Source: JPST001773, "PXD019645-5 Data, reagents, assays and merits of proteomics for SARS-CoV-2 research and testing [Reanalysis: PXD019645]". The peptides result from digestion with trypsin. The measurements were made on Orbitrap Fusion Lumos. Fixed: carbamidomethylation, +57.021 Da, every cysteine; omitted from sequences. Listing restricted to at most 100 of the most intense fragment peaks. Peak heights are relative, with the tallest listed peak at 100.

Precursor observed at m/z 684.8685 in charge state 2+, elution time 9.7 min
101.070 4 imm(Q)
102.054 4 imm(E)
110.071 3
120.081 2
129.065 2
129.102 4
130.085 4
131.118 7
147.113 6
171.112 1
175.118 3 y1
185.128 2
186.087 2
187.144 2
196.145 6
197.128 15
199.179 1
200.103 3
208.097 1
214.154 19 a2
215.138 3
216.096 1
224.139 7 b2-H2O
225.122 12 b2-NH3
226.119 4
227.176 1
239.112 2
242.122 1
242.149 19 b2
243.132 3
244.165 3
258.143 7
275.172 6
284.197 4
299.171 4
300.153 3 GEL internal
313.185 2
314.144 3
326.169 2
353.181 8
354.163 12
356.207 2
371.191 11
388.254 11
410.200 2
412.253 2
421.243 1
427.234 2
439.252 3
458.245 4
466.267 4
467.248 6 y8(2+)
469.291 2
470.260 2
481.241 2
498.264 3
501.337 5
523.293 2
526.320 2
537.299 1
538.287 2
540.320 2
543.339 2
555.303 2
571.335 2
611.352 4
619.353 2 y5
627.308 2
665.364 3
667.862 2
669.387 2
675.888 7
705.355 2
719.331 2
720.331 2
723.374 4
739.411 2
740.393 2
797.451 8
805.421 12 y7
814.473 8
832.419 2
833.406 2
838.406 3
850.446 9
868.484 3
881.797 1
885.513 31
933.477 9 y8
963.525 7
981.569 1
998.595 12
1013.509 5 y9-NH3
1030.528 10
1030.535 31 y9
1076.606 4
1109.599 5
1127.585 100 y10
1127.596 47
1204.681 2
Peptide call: LQPPQGELTVMR (98%)
Mods: none
Precursor mass error: -0.5 ppm
Explained intensity: 38%
Backbone bonds with an ion: 6 of 11
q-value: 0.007